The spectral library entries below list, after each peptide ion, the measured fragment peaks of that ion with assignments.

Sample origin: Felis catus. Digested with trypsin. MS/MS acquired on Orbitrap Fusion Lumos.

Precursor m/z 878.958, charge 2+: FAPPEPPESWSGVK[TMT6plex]
{102.054, 0.03} = immonium E,{120.080, 0.02} = immonium F,{167.117, 0.02} = int. PP-CO,{178.240, 0.01},{191.117, 0.02} = a2,{195.112, 0.06} = int. PP
{199.107, 0.03} = int. PE-CO,{219.112, 0.02} = b2,{227.102, 0.08} = int. PE,{230.169, 0.05} = intact tag,{296.160, 0.05},{306.144, 0.02} = int. PPE-H2O
{314.134, 0.02} = int. PES,{324.154, 0.28} = int. PPE,{376.275, 0.10} = y1,{411.186, 0.02} = int. PPES,{421.207, 0.02} = int. PPEP,{475.342, 0.03} = y2
{532.364, 0.10} = y3,{542.260, 0.01} = b5,{550.798, 0.01} = y8-H2O²⁺,{559.804, 0.09} = y8²⁺,{579.256, 0.01},{597.264, 0.02} = int. PPESW
{599.325, 0.04} = y9-H2O²⁺,{608.331, 0.95} = y9²⁺,{619.396, 0.14} = y4,{647.302, 0.02} = int. PPEPPE,{684.296, 0.01} = int. PPESWS,{721.378, 0.05} = y11²⁺
{741.320, 0.01},{760.899, 0.04} = y12-H2O²⁺,{769.904, 1.00} = y12²⁺,{805.475, 0.08} = y5,{812.394, 0.01},{840.386, 0.03}
{846.958, 0.04},{869.949, 0.01} = prec-H2O²⁺,{874.495, 0.01} = y6-H2O,{892.505, 0.13} = y6,{1021.547, 0.04} = y7,{1058.524, 0.05}
{1100.590, 0.01} = y8-H2O,{1118.599, 0.18} = y8,{1126.565, 0.01},{1181.537, 0.01},{1197.645, 0.02} = y9-H2O,{1215.652, 0.43} = y9
{1326.687, 0.01} = y10-H2O,{1344.694, 0.04} = y10,{1381.668, 0.06},{1383.686, 0.01},{1441.744, 0.07} = y11
Match probability: 0.99

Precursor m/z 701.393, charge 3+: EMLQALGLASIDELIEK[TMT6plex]
{101.071, 0.06} = immonium Q,{102.055, 0.04} = a1,{120.080, 0.09},{136.075, 0.06},{171.112, 0.07} = int. LG,{173.128, 0.05} = int. SI-CO
{175.118, 0.13},{178.235, 0.15},{187.071, 0.06},{199.180, 0.04},{200.102, 0.13} = int. QA,{201.123, 0.05} = int. SI
{229.117, 0.08} = int. ID,{230.170, 0.27} = intact tag,{233.095, 0.07} = a2,{242.149, 0.14} = int. LQ,{243.133, 0.05} = int. EL,{245.076, 0.11} = int. DE
{261.090, 0.09} = b2,{288.202, 0.37},{300.155, 0.06},{301.207, 0.05},{313.186, 0.08} = int. LQA,{316.150, 0.05} = int. SID
{317.193, 0.07},{323.192, 0.06},{358.160, 0.05} = int. IDE,{376.275, 0.54} = y1,{379.733, 0.14},{400.275, 0.06}
{415.252, 0.10},{484.221, 0.06} = b4-H2O,{487.302, 0.22} = y2-H2O,{505.317, 1.00} = y2,{535.823, 0.05},{555.258, 0.11} = b5-H2O
{558.335, 0.15},{573.268, 0.05} = b5,{574.338, 0.08},{588.331, 0.06},{602.335, 0.05},{618.401, 0.67} = y3
{627.366, 0.06},{645.376, 0.55},{657.375, 0.36},{673.409, 0.06},{683.387, 0.06},{684.375, 0.08}
{686.351, 0.05} = b6,{721.397, 0.10},{725.363, 0.05} = b7-H2O,{731.484, 0.17} = y4,{743.375, 0.06} = b7,{758.459, 0.28}
{829.495, 0.17},{835.439, 0.08},{856.457, 0.06} = b8,{860.526, 0.07} = y5,{927.498, 0.04} = b9,{957.552, 0.14} = y6-H2O
{964.484, 0.05},{975.554, 0.14} = y6,{1078.526, 0.06},{1135.545, 0.17}
Match probability: 0.99